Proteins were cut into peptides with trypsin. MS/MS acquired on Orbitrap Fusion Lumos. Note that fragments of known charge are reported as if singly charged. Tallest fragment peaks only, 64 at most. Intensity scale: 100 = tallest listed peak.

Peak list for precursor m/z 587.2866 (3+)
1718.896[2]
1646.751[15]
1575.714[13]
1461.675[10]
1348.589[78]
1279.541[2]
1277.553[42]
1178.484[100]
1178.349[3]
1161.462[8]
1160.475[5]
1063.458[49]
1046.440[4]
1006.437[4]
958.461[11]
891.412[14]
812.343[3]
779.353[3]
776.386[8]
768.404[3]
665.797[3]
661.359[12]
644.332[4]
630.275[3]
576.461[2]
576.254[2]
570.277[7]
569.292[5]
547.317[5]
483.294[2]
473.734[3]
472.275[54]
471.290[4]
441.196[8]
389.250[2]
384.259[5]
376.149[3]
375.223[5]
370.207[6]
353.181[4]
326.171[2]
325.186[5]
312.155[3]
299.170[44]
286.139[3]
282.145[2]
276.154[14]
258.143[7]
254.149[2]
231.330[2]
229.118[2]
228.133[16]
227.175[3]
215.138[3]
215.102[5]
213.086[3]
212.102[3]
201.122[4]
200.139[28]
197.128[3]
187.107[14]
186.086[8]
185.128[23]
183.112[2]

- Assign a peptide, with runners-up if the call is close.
  IANIAVDGDDDNGTNKK, 0.99

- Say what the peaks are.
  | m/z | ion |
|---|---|
| 1178.48 | y(11) |
| 1348.59 | y(13) |
| 1063.46 | y(10) |
| 299.17 | b(3) |
| 1277.55 | y(12) |
| 200.14 | int(NI-CO) |
| 185.13 | b(2) |
| 228.13 | int(NI) |
| 1646.75 | y(16) |
| 187.11 | int(VD-CO) |
| 891.41 | y(8) |
| 1575.71 | y(15) |
| 661.36 | y(6) |
| 1461.68 | y(14) |
| 186.09 | int(AN) |
| 1161.46 | y(11)-NH3 |
| 776.39 | y(7) |
| 370.21 | int(ANIA) |
| 547.32 | y(5) |
| 215.10 | int(VD) |
| 1160.48 | y(11)-H2O |
| 1006.44 | y(9) |
| 1046.44 | y(10)-NH3 |
| 644.33 | y(6)-NH3 |
| 665.80 | y(13)-H2O²⁺ |
| 630.28 | y(12)-H2O²⁺ |
| 779.35 | y(15)-H2O²⁺ |
| 286.14 | int(AVD) |
| 483.29 | b(5) |
| 389.25 | y(3) |
| 282.15 | b(3)-NH3 |